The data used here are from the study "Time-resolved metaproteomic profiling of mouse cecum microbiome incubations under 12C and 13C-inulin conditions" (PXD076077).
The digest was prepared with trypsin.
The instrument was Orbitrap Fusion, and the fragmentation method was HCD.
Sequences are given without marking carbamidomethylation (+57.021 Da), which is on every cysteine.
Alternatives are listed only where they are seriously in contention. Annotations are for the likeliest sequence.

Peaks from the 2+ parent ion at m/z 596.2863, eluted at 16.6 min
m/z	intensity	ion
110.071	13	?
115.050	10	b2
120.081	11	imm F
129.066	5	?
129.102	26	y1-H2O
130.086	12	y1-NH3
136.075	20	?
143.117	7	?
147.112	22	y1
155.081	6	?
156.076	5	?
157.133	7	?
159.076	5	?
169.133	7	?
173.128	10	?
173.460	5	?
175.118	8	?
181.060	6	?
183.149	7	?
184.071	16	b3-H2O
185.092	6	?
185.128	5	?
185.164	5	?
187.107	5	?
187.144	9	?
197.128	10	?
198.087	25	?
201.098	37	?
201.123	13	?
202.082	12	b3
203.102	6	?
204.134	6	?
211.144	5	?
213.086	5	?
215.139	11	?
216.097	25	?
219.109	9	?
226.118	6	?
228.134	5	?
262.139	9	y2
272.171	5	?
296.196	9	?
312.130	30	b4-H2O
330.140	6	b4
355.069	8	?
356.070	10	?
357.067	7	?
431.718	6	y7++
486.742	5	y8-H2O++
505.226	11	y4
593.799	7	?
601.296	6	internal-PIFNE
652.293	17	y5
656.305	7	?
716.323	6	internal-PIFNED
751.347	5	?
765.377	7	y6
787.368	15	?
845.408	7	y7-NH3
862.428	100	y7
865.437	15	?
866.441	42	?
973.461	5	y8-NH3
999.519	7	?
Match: GGSQPIFNEDK
How sure: 99%
Other possibilities: none
Formula: C51H78N14O19
Bond coverage: 8 of 10
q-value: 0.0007
Observed mass: 1190.558 Da
Order not fixed by the main ion series: N8-E9